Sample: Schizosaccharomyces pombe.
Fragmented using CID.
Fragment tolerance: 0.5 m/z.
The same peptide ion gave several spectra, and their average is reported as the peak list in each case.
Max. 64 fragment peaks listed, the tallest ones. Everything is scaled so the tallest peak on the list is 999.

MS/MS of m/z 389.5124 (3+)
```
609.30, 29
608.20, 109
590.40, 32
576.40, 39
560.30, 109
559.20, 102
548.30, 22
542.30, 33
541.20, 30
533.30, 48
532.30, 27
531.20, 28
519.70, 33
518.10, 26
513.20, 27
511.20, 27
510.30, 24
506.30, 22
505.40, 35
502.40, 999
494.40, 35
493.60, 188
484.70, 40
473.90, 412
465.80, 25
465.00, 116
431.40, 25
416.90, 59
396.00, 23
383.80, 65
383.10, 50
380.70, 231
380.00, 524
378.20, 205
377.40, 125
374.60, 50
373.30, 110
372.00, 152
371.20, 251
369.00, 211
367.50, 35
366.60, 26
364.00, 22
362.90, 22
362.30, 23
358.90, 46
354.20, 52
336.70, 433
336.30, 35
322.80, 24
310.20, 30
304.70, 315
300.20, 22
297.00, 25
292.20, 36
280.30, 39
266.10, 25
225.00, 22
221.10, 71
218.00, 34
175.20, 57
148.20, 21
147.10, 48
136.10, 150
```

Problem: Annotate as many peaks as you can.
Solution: 147.10 -> y1, 511.20 -> y4, 608.20 -> y5, 304.70 -> y5 2+, 373.30 -> y6 2+, 473.90 -> y8 2+, 502.40 -> y9 2+, 221.10 -> b2, 559.20 -> b5, 136.10 -> imm Y, 609.30 -> y5 13C

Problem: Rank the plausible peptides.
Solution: YGNSHPSYNK (prob. 98%)

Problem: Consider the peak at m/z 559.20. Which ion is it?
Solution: That peak, m/z 559.20, is b5: the first 5 residues (YGNSH), charge 1+.

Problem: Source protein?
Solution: Eukaryotic translation initiation factor 4 gamma (tif471, Q10475), residues 307 to 316.